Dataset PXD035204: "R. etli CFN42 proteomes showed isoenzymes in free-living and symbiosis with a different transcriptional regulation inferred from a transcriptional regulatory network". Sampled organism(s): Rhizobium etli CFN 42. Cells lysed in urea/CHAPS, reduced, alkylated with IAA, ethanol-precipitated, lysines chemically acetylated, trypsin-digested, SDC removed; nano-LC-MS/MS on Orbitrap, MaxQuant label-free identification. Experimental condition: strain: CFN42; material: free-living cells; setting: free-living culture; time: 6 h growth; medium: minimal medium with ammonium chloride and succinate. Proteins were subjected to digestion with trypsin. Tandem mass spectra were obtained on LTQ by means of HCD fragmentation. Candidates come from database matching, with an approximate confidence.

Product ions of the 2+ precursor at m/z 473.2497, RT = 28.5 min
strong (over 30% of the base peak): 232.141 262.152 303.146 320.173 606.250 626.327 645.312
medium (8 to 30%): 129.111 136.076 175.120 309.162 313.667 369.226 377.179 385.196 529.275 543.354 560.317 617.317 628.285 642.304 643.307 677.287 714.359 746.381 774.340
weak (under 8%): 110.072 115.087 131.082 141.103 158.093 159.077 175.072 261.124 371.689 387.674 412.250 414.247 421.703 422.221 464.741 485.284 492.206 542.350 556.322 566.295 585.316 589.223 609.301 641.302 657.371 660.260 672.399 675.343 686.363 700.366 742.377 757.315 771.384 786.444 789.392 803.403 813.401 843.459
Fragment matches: 175.12 is y1, 232.14 is y2, 529.28 is y5, 626.33 is y6, 313.67 is y6 2+, 320.17 is b2, 585.32 is b5, 714.36 is b6, 771.38 is b7, 158.09 is y1-NH3, 609.30 is y6-NH3, 303.15 is b2-NH3, 686.36 is a6, 464.74 is parent-NH3 2+, 136.08 is imm Y
Candidate peptides:
1. YRPPAEGR: 95%
Modifications: none
Calculated mass: 944.4828 Da
Share of listed intensity explained: 45%
Cleavages seen: 5 of 7
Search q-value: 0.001
Protein match: propionyl-CoA carboxylase (pccA, Q2K830)
Measured neutral mass: 944.485 Da
Likely interfering peptide: NNRPYPANDDSR, 3+, precursor 473.55. Ions: 262.15 is y2, 377.18 is y3, 385.20 is b3, 492.21 is y4, 606.25 is y5, 645.31 is b5, 677.29 is y6, 774.34 is y7, 813.40 is b7